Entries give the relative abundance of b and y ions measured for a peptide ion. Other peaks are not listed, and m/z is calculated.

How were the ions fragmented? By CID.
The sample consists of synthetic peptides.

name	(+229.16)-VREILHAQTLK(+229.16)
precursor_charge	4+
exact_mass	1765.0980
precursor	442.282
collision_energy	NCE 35
n	mass/charge	rel_int	assignment
1	840.550	0.010	b5
2	719.441	0.010	y10 2+
3	641.390	0.010	y9 2+
4	639.380	0.060	b9 2+
5	590.407	0.350	y3
6	588.856	0.120	b8 2+
7	524.827	0.410	b7 2+
8	520.327	0.030	y7 2+
9	489.360	1.000	y2
10	479.963	0.010	y10 3+
11	463.785	0.040	y6 2+
12	427.929	0.410	y9 3+
13	426.589	0.320	b9 3+
14	420.779	0.290	b5 2+
15	395.255	0.020	y5 2+
16	392.907	0.710	b8 3+
17	384.915	0.020	y8 3+
18	376.276	0.550	y1
19	364.237	0.010	b4 2+
20	359.737	0.020	y4 2+
21	350.220	0.050	b7 3+
22	329.239	0.040	b1
23	326.541	0.080	b6 3+
24	307.695	0.020	b3 2+
25	295.707	0.020	y3 2+
26	245.184	0.030	y2 2+
27	243.174	0.020	b2 2+
//

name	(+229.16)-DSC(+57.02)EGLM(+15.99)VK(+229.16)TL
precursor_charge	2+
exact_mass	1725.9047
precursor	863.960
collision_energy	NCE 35
n	mass/charge	rel_int	assignment
1	1382.722	0.317	y10
2	1295.690	0.083	y9
3	1137.512	0.200	b8
4	1135.659	0.100	y8
5	1038.443	0.233	b7
6	1006.617	0.467	y7
7	949.595	0.050	y6
8	891.408	0.533	b6
9	836.511	0.183	y5
10	798.412	0.833	b10 2+
11	778.324	0.333	b5
12	747.888	1.000	b9 2+
13	721.302	0.933	b4
14	691.865	0.017	y10 2+
15	689.476	0.367	y4
16	592.260	0.267	b3
17	590.407	0.567	y3
18	432.229	0.133	b2
19	345.197	0.533	b1
//

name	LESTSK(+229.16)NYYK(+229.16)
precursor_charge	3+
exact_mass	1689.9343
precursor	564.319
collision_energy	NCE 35
n	mass/charge	rel_int	assignment
1	875.504	0.040	b6
2	816.445	0.250	y4
3	789.432	0.030	y9 2+
4	724.911	0.400	y8 2+
5	702.402	0.180	y3
6	681.395	0.140	y7 2+
7	658.340	0.150	b9 2+
8	630.871	0.220	y6 2+
9	587.355	0.180	y5 2+
10	576.809	0.150	b8 2+
11	539.339	1.000	y2
12	518.246	0.090	b5
13	495.277	0.190	b7 2+
14	438.255	0.160	b6 2+
15	431.214	0.030	b4
16	408.726	0.020	y4 2+
17	376.276	0.330	y1
18	351.705	0.010	y3 2+
19	330.166	0.040	b3
20	270.173	0.010	y2 2+
21	243.134	0.090	b2
//